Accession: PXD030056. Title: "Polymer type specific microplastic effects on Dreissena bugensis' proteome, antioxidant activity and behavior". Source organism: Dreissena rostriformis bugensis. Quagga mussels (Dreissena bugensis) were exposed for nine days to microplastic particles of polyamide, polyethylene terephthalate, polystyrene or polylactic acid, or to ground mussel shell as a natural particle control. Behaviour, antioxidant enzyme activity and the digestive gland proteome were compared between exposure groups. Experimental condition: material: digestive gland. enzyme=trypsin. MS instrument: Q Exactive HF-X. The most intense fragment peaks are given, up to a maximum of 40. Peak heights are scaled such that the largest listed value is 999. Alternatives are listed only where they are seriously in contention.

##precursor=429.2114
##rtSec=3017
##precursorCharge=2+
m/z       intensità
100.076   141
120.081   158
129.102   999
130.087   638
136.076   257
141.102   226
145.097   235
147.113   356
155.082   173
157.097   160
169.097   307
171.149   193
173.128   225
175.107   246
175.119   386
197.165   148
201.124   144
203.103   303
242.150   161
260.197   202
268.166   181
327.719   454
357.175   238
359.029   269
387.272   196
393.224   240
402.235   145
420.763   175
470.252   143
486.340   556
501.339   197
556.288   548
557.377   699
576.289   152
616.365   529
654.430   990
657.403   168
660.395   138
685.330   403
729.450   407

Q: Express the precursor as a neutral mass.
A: Result 856.408 Da; calc: (m/z − 1.00728) × 2.

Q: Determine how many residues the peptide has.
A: 7 residues.

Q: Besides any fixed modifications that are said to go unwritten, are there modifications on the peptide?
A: No, none.

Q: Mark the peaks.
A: {"175.119": "y1 +R", "393.224": "y3 +AF", "556.288": "y4 +Y", "685.330": "y5 +E", "155.082": "b2-H2O", "145.097": "a2", "120.081": "Imm-F", "136.076": "Imm-Y"}

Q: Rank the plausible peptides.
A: ATEYAFR
How sure: 98%